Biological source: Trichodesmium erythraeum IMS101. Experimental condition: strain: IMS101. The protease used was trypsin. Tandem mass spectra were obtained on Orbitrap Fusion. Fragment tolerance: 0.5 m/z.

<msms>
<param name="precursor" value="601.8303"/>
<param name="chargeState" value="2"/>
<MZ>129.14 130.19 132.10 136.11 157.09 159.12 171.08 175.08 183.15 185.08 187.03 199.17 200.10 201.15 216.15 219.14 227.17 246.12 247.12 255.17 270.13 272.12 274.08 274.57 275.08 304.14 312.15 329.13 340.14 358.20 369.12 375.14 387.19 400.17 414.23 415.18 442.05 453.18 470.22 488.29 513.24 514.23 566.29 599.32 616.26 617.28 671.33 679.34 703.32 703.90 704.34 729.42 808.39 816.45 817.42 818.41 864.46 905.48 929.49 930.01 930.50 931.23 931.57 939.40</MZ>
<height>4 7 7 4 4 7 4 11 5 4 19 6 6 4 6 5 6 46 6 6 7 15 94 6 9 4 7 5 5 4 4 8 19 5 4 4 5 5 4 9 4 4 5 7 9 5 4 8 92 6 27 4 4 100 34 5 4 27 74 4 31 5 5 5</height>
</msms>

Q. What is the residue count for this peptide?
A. The peptide has 10 residues.

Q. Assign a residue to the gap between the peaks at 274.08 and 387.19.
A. The distance between the peaks is 113.11, which fits the residue mass of leucine or isoleucine (L/I), 113.08.

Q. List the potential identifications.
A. SWLISQLAER
Conf.: 99%
Other contenders: none

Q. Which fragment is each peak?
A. y1 175.08, y2 304.14, y3 375.14, y4 488.29, y5 616.26, y6 703.32, y7 816.45, y8 929.49, b2 274.08, b3 387.19, y1-H2O 157.09, y4-H2O 470.22, y5-NH3 599.32, b3-H2O 369.12, a2 246.12, immonium W 159.12, y7 iso1 817.42

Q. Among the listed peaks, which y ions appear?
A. y1, y2, y3, y4, y5, y6, y7 and y8.

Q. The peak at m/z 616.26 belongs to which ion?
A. The identity of the m/z 616.26 peak is y5: the last 5 residues (QLAER), charge 1+.